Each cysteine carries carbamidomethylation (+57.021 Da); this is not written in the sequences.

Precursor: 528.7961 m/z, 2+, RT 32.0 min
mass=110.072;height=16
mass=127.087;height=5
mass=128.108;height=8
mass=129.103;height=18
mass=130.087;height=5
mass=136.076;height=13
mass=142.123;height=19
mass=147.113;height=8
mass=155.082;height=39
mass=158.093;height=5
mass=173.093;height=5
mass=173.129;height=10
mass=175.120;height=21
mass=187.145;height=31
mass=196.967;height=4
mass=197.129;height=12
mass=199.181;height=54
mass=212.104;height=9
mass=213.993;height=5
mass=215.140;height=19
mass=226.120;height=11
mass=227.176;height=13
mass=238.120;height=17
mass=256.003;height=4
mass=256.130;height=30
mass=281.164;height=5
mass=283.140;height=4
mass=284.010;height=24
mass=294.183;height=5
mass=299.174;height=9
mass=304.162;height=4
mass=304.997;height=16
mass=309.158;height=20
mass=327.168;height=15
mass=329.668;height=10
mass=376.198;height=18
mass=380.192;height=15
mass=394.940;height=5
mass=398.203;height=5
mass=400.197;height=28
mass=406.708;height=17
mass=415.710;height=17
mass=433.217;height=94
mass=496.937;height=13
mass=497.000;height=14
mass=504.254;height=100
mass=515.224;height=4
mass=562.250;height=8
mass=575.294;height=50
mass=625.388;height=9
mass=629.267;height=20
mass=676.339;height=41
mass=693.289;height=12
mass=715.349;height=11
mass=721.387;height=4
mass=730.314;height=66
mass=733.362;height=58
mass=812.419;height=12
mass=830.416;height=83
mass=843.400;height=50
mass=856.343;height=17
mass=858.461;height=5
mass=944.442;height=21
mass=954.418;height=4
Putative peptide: LLPGTAAGGSGR
Confidence: firm
PTMs: none
Mass error: +5.0 ppm
Bond coverage: 8 of 11
Protein match: DBH-like monooxygenase protein 1 (MOXD1, Q6UVY6)
Species: Homo sapiens
Measured neutral mass: 1055.578 Da
Residues the ladder does not order: G9-G11
Annotation: y6 504.254, y5 433.217, y10 830.416, y9 733.362, a2 199.181, y7 575.294, y8 676.339, internal PG 155.082, internal PGT 256.130, y1 175.120, y4 376.198, y10^2+ 415.710, internal PGT-18 238.120, y10-18^2+ 406.708, internal PGTA 327.168, b2 227.176, y9-18 715.349, y8-18^2+ 329.668, internal PGTAA 398.203, internal TA 173.093, internal PG-28 127.087, y1-17 158.093

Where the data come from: Organism(s): Homo sapiens. Tandem mass spectra were obtained by HCD.